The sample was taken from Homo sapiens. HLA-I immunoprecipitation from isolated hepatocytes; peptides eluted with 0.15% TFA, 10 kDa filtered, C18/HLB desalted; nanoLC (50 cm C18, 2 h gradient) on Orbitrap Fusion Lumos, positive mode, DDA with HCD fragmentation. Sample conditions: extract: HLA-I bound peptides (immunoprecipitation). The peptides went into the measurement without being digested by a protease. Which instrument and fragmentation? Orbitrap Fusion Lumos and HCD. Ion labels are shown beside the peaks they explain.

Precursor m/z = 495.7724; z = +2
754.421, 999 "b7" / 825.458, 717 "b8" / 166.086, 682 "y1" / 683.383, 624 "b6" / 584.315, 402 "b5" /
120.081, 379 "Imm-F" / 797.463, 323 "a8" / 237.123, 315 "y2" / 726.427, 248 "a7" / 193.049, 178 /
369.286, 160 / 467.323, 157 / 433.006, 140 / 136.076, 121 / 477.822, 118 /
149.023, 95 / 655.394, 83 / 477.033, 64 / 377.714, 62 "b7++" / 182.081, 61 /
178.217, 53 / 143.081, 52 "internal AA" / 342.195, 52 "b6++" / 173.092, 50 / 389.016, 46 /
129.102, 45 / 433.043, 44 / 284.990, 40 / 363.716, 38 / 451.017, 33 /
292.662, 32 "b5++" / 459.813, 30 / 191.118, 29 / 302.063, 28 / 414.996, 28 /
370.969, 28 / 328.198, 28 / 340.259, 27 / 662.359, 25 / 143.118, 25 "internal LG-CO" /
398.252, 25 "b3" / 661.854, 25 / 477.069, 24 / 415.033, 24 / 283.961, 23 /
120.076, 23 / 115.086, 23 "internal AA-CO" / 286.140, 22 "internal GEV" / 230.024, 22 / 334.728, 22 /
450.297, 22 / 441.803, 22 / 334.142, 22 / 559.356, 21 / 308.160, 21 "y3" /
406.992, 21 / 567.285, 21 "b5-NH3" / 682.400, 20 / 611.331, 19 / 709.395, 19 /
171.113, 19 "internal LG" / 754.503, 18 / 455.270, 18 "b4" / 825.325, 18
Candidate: RQLGEVAAF (99%)
Intensity explained: 71% | Backbone bonds with an ion: 6 of 8 | Neutral mass: 989.530 Da